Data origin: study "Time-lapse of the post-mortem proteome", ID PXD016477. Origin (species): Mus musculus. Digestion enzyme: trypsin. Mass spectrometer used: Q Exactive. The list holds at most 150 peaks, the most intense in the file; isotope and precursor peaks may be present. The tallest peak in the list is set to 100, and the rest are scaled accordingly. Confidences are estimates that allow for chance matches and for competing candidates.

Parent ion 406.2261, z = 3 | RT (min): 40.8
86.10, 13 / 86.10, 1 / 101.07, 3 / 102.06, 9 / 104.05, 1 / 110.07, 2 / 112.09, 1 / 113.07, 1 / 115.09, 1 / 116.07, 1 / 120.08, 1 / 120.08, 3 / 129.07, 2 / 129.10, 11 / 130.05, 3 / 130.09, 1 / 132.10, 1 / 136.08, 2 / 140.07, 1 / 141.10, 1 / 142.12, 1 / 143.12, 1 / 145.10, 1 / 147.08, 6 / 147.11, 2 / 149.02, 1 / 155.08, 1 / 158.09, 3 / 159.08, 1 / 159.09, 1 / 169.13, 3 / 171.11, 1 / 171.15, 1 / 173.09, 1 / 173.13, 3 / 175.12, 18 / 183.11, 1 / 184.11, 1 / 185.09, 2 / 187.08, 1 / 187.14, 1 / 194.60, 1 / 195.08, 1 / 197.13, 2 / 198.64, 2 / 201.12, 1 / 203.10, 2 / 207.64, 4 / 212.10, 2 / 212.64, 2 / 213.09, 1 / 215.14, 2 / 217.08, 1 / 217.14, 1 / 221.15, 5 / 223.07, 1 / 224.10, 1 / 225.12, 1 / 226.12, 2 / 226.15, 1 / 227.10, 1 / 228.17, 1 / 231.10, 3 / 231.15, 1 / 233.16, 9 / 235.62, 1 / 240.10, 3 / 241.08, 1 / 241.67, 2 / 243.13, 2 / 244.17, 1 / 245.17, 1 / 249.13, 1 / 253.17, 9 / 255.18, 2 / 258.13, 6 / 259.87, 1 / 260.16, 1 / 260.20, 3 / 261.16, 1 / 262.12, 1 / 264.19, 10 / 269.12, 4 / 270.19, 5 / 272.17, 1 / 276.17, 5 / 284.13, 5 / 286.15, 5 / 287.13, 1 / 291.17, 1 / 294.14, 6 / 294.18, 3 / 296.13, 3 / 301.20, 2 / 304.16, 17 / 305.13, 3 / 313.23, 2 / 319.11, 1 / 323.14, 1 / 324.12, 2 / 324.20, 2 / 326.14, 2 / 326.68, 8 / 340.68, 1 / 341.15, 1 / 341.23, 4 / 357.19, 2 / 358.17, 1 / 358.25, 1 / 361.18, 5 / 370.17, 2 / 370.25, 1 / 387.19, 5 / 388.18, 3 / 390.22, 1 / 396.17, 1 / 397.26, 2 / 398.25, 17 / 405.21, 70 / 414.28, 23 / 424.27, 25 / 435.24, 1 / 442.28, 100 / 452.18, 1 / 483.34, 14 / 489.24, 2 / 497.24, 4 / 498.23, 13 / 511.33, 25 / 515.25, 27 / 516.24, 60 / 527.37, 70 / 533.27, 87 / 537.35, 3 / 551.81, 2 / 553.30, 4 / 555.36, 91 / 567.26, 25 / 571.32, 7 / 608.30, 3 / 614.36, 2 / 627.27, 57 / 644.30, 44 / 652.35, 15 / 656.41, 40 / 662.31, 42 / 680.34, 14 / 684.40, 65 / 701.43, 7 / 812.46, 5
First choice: LRATLEQTER
ID confidence: confident
PTMs: none; Elemental formula: C50H89N17O18; Monoisotopic mass: 1215.6571 Da; Error: -0.6 ppm; Backbone bonds with an ion: 8 of 9; Neutral mass: 1215.656 Da; Cleavage: one end was not made by the enzyme
Peaks accounted for: 442.28 is b4, 555.36 is b5, 533.27 is y4, 527.37 is a5, 684.40 is b6, 516.24 is y4-17, 644.30 is y5-18, 662.31 is y5, 656.41 is a6, 515.25 is y4-18, 424.27 is b4-18, 414.28 is a4, 175.12 is y1, 304.16 is y2, 86.10 is Imm-L/I, 102.06 is Imm-E, 253.17 is b2-17, 258.13 is y4-18^2, 270.19 is b2, 812.46 is b7, 387.19 is y3-18, 286.15 is y2-18, 341.23 is b3, 388.18 is y3-17, 231.10 is internal TE, 101.07 is Imm-Q, 537.35 is b5-18, 158.09 is y1-17, 243.13 is internal LE, 212.64 is b4-18^2, 203.10 is internal TE-28, 313.23 is a3, 215.14 is internal TL, 197.13 is internal TL-18, 324.20 is b3-17, 213.09 is internal TE-18, 287.13 is y2-17, 187.14 is internal TL-28, 112.09 is Imm-R-17, 145.10 is internal AT-28, 173.09 is internal AT, 225.12 is internal LE-18, 155.08 is internal AT-18